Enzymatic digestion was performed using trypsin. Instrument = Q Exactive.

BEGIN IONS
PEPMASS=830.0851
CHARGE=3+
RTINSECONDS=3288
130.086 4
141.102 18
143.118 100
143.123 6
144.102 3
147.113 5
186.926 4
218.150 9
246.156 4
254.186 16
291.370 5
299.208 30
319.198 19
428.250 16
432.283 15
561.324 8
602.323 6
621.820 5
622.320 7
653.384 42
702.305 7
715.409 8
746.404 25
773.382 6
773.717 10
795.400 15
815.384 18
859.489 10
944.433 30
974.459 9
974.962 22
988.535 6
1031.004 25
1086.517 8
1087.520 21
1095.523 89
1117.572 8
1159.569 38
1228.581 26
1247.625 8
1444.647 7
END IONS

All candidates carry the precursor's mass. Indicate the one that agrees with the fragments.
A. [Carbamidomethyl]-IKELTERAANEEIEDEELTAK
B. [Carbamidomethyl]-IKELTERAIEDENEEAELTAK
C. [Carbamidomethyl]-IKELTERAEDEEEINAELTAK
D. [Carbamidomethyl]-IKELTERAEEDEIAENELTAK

It's C: [Carbamidomethyl]-IKELTERAEDEEEINAELTAK. b and y ions matched: 11 for A, 11 for B, 17 for C and 13 for D.

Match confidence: 0.85
Annotated peaks:
130.086 y1-17
141.102 b2-18^2
143.118 a1
147.113 y1
218.150 y2
299.208 b2
319.198 y3
428.250 b3
432.283 y4
561.324 y5
621.820 b10^2
622.320 b10^2 isotope
746.404 y7
773.382 y20^3
773.717 y20^3 isotope
815.384 b13^2
859.489 y8
974.459 y17^2
988.535 y9
1031.004 y18^2
1086.517 y19-18^2
1095.523 y19^2
1117.572 y10
1159.569 y20^2